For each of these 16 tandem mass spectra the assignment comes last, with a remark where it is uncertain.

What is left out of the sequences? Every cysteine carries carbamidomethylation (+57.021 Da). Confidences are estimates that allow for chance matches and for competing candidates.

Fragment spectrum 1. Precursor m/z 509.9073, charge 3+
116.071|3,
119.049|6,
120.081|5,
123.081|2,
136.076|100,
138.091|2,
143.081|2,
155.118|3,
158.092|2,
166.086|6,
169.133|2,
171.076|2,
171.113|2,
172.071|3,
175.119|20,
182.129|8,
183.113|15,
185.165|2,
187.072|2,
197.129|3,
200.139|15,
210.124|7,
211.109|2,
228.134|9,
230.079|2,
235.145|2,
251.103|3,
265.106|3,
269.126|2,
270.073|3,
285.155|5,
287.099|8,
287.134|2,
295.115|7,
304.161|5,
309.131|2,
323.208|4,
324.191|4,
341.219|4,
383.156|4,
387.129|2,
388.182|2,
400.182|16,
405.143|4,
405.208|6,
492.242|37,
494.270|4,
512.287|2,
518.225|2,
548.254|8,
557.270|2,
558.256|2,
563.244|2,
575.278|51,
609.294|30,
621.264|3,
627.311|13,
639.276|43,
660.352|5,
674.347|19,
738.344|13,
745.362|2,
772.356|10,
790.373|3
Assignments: 175.119: y1, 304.161: y2, 405.208: y3, 492.242: y4, 639.276: y5, 738.344: y6, 228.134: b2, 341.219: b3, 512.287: b5, 627.311: b6, 790.373: b7, 158.092: y1-NH3, 287.134: y2-NH3, 388.182: y3-NH3, 575.278: y5-CH4SO, 621.264: y5-H2O, 674.347: y6-CH4SO, 210.124: b2-H2O, 211.109: b2-NH3, 323.208: b3-H2O, 324.191: b3-NH3, 494.270: b5-H2O, 609.294: b6-H2O, 772.356: b7-H2O, 200.139: a2, 171.113: int. LG, 172.071: int. GN, 230.079: int. ND, 285.155: int. LGN, 287.099: int. GND, 400.182: int. LGND, 136.076: immonium Y
Proposed peptide: QVLGNDYVM(+15.99)STER (99%)
Matched intensity: 80%
Bond coverage: 10 of 12
Source protein: Phycobilisome rod linker polypeptide (Synpcc7942_1049, Q31PE0)
Order not shown by the fragments: Q1-V2, G4-N5

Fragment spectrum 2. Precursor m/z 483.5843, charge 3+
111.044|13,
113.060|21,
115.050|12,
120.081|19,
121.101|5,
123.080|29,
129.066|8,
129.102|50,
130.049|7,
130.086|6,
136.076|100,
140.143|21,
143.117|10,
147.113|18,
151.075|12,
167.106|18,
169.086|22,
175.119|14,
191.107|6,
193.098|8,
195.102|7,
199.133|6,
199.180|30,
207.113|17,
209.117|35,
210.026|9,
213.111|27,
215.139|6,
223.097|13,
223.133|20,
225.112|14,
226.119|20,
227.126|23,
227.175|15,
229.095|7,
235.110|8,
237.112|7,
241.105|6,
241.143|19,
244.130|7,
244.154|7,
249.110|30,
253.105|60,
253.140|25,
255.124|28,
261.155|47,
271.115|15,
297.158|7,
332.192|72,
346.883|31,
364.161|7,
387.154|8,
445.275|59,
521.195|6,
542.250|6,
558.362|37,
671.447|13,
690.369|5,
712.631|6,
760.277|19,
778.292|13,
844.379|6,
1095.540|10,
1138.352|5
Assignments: 147.113: y1, 261.155: y2, 332.192: y3, 445.275: y4, 558.362: y5, 671.447: y6, 115.050: b2, 229.095: b4, 521.195: b6, 778.292: b9, 129.102: y1-H2O, 130.086: y1-NH3, 244.130: y2-NH3, 760.277: b9-H2O, 387.154: int. EGAE, 136.076: immonium Y
Proposed peptide: GGGGYEGAEILIANK (99%)
Matched intensity: 39%
Bond coverage: 9 of 14
Source protein: HNH nuclease domain-containing protein (Synpcc7942_2307, Q31KT2)
Order not shown by the fragments: Y5-E6, G7-E9

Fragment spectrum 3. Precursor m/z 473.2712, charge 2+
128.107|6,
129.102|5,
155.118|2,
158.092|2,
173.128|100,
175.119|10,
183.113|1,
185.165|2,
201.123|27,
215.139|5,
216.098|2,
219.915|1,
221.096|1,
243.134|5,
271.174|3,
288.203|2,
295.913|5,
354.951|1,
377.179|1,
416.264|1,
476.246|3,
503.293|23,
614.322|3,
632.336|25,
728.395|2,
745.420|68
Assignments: 175.119: y1, 288.203: y2, 503.293: y4, 632.336: y5, 745.420: y6, 201.123: b2, 158.092: y1-NH3, 271.174: y2-NH3, 614.322: y5-H2O, 728.395: y6-NH3, 183.113: b2-H2O, 173.128: a2, 215.139: int. IE-CO, 216.098: int. QS, 243.134: int. IE
Proposed peptide: TVIEQSIR (40%) or TVEIQSIR (30%)
The order of two neighbouring residues is in doubt.

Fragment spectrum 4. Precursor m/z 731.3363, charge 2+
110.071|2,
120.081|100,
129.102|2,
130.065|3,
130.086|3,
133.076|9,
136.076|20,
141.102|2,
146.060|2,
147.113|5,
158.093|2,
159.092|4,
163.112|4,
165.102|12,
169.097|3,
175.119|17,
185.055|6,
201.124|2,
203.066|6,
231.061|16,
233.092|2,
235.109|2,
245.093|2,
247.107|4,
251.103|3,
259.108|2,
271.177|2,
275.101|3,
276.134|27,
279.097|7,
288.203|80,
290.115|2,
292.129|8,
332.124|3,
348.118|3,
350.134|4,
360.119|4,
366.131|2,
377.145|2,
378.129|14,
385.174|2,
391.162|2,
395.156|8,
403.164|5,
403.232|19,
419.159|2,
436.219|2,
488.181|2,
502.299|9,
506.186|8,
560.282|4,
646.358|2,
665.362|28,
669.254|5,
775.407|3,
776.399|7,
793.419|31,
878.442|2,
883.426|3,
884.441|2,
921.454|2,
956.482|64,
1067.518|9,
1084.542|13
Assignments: no ion series assigned
Proposed peptide: unknown

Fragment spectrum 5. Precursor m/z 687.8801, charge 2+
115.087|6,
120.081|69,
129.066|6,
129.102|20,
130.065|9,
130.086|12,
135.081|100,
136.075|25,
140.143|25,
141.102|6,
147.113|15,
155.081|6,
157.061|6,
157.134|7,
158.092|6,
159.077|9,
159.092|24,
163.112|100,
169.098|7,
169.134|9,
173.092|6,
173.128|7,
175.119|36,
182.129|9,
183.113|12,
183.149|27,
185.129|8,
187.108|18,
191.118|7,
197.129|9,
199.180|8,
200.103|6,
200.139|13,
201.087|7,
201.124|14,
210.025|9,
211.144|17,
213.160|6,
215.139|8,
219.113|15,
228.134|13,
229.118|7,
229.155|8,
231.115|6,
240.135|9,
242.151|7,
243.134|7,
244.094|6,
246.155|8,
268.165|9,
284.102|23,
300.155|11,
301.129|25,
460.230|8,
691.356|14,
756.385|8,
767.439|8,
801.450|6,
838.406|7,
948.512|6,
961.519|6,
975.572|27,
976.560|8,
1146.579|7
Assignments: 175.119: y1, 691.356: y6, 838.406: y7, 158.092: y1-NH3, 120.081: immonium F
Proposed peptide: GGVPIIFPQFSGR (40%)

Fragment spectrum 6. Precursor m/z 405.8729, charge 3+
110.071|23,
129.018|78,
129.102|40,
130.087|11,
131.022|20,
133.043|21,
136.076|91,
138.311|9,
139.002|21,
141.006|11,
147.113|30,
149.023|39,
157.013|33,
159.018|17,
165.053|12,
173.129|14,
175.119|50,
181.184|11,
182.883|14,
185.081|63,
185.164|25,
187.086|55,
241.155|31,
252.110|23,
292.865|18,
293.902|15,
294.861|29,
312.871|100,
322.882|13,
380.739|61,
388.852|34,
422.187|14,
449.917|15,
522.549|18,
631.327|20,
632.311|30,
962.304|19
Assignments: no ion series assigned
Proposed peptide: no confident match

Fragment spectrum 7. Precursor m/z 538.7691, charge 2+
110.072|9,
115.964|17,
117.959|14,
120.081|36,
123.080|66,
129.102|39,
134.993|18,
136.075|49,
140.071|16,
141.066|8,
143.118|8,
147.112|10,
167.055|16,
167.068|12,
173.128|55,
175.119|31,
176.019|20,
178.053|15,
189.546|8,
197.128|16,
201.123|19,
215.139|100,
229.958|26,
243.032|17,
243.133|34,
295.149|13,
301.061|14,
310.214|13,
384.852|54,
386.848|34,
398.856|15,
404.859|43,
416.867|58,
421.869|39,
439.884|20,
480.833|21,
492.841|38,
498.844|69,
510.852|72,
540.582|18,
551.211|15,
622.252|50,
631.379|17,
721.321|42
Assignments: 147.112: y1, 551.211: y4, 622.252: y5, 721.321: y6, 243.133: b2, 129.102: y1-H2O, 215.139: a2
Proposed peptide: ELIVADCEK (85%)
Matched intensity: 22%
Bond coverage: 5 of 8
Source protein: Iron-sulfur cluster carrier protein (Synpcc7942_1105, Q31P84)
Order not shown by the fragments: E1-L2, D6-E8

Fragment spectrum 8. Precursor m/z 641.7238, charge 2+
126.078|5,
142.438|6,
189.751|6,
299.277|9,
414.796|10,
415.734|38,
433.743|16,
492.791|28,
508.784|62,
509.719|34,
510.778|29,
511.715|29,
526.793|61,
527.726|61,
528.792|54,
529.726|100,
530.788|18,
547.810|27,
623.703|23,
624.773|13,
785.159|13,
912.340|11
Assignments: no ion series assigned
Proposed peptide: unidentified

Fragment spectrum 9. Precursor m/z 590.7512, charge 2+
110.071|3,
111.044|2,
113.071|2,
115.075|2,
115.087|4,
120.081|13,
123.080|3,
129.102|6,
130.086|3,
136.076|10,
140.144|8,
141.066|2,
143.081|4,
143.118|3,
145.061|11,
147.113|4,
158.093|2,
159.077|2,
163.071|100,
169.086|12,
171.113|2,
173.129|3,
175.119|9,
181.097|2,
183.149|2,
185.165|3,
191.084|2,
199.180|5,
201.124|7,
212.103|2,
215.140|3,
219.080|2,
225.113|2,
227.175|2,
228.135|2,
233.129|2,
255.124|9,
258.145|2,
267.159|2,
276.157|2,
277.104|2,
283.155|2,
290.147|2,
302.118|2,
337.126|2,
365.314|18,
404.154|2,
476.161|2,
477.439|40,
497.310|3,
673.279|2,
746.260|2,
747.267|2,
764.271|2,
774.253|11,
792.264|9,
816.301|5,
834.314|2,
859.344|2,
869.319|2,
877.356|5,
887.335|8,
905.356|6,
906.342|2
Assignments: 175.119: y1, 290.147: y2, 201.124: b2, 673.279: b6, 158.093: y1-NH3, 834.314: y7-NH3, 173.129: a2
Proposed peptide: SLEPMDAM(+15.99)DR (20%) or SLEPM(+15.99)DAMDR (10%)
The fragments leave the site open.

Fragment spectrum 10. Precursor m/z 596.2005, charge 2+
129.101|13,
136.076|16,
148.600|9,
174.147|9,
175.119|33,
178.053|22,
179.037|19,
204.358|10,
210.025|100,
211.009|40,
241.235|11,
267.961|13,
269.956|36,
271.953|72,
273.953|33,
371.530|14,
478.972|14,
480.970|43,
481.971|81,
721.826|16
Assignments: no ion series assigned
Proposed peptide: not identified

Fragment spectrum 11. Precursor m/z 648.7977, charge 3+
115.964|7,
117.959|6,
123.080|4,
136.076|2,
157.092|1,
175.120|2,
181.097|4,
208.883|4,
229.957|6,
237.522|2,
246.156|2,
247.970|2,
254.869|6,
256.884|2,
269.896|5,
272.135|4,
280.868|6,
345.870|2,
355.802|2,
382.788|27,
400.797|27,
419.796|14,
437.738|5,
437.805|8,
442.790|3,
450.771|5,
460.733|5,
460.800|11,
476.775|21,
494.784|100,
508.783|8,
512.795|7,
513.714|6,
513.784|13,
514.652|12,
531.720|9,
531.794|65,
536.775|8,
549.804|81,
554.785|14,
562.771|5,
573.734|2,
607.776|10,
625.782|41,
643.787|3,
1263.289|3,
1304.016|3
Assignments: no ion series assigned
Proposed peptide: unidentified

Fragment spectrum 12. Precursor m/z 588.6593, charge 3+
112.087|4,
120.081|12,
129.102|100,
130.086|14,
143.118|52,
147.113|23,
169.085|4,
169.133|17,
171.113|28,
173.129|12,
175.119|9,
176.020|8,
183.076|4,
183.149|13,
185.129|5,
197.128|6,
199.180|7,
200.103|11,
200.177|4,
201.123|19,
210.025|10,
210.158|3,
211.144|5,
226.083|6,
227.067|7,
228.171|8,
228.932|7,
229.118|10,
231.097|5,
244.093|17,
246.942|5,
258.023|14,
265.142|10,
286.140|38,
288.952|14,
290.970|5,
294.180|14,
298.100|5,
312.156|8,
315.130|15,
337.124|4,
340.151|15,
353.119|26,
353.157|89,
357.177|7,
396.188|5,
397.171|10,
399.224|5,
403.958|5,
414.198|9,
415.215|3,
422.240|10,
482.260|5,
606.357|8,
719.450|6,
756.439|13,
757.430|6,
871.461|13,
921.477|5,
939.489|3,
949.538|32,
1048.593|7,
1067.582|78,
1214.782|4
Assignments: 147.113: y1, 756.439: y6, 871.461: y7, 1067.582: y9, 171.113: b2, 414.198: b4, 129.102: y1-H2O, 130.086: y1-NH3, 396.188: b4-H2O, 397.171: b4-NH3, 143.118: a2, 286.140: int. DLG, 312.156: int. PVD, 315.130: int. AQD, 357.177: int. QDL, 399.224: int. DLGI, 112.087: immonium R-NH3
Proposed peptide: VAQDLGIPVDQRPIDK (90%)
Matched intensity: 46%
Bond coverage: 6 of 15
Source protein: Branched-chain-amino-acid aminotransferase (ilvE, Q31PG0)
Order not shown by the fragments: V1-A2, Q3-D4, L5-I7, P8-V9, Q11-D15

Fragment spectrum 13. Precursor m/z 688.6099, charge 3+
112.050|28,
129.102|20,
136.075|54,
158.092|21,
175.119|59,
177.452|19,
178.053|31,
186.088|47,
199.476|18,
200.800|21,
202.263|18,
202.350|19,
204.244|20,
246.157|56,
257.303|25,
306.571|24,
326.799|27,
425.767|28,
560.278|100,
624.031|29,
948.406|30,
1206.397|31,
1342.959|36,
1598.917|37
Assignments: no ion series assigned
Proposed peptide: unassigned

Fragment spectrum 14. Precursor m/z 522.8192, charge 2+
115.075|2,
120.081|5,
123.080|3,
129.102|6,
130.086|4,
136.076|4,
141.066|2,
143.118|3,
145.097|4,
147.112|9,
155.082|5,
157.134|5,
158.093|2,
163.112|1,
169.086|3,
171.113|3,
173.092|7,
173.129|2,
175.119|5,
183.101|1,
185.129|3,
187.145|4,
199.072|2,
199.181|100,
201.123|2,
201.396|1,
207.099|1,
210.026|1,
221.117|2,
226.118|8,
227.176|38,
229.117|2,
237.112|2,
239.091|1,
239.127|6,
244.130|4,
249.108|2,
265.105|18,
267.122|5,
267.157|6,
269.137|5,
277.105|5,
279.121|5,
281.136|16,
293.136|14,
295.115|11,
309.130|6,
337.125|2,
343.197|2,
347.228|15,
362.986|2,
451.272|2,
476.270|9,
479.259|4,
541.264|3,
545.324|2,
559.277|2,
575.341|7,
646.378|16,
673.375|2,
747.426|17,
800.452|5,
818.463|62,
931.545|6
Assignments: no ion series assigned
Proposed peptide: not identified

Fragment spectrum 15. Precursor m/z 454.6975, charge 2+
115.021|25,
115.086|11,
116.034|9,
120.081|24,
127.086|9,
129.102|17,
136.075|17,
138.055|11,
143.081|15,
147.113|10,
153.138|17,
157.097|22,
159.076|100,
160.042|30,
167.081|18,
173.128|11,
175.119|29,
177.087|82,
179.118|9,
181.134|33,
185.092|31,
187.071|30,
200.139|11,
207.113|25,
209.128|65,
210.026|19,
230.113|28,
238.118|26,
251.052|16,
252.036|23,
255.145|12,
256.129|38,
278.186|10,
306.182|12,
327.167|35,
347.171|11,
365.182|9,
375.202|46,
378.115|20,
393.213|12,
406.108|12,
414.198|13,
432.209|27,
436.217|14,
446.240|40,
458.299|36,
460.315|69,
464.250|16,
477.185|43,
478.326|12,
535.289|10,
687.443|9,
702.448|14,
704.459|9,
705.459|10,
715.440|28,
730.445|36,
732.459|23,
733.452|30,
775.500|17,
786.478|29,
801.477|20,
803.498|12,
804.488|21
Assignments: no ion series assigned
Proposed peptide: not identified

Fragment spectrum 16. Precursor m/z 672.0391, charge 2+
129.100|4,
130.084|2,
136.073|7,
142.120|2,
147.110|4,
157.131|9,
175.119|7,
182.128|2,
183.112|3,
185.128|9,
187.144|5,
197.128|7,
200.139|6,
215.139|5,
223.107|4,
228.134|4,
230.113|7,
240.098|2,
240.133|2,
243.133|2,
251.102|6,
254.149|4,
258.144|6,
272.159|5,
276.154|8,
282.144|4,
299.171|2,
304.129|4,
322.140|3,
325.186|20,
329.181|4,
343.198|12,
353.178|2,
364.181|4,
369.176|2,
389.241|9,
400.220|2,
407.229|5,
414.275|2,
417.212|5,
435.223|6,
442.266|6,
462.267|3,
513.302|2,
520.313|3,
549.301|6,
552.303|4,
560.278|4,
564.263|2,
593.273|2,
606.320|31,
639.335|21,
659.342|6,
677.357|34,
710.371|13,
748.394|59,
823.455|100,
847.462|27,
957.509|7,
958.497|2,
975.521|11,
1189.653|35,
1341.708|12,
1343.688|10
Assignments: no ion series assigned
Proposed peptide: none found

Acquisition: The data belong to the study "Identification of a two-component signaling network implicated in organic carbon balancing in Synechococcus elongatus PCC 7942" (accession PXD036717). Origin (species): Synechococcus elongatus PCC 7942 = FACHB-805. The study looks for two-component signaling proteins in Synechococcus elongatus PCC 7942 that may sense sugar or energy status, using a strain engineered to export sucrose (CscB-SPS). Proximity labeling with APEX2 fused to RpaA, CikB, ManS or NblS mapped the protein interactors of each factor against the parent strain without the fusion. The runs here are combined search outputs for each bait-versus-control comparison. The digesting enzyme was trypsin. Spectra from Q Exactive. Fragment peaks have been charge-reduced to 1+ wherever their charge could be determined.